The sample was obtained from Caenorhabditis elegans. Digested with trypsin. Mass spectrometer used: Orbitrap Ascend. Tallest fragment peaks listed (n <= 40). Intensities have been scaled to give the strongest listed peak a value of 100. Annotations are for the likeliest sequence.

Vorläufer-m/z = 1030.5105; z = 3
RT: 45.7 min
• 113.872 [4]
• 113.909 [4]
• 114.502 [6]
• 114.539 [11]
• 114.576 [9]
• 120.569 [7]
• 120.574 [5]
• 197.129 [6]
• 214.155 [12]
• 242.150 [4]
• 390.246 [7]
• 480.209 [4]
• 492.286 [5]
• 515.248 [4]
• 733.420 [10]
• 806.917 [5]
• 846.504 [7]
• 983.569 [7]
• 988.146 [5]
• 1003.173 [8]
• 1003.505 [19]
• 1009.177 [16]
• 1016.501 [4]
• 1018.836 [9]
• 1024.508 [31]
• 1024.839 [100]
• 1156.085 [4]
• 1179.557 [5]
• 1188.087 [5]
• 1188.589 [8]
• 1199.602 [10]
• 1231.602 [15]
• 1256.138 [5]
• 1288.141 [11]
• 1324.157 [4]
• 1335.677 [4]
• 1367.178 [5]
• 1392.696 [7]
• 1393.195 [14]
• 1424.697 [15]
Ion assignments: {"1024.839": "precursor-NH3^3", "1024.508": "precursor-H2O^3", "1009.177": "precursor-CH4SO^3", "1231.602": "y22^2", "1424.697": "y26^2", "1393.195": "y26-CH4SO^2 13C", "214.155": "a2", "1288.141": "y23^2", "733.420": "y6", "1199.602": "y22-CH4SO^2", "1188.589": "y21^2 13C", "390.246": "y3", "1392.696": "y26-CH4SO^2", "846.504": "y7", "983.569": "y8", "806.917": "y14^2", "1188.087": "y21^2", "1367.178": "y25^2", "492.286": "y8^2", "1256.138": "y23-CH4SO^2", "1156.085": "y21-CH4SO^2", "515.248": "b5", "242.150": "b2"}
Ranked matches:
1. QIDSALSSGTVM(+15.99)RDSNGEEIHLTLESRK (0.90)
Molecular formula: C126H213N39O49S
Precursor mass error: +0.1 ppm
Bonds covered: 10 of 27
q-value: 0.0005
Protein match: Condensin complex subunit dpy-26 (dpy-26, G5EGE9)
Organism: Caenorhabditis elegans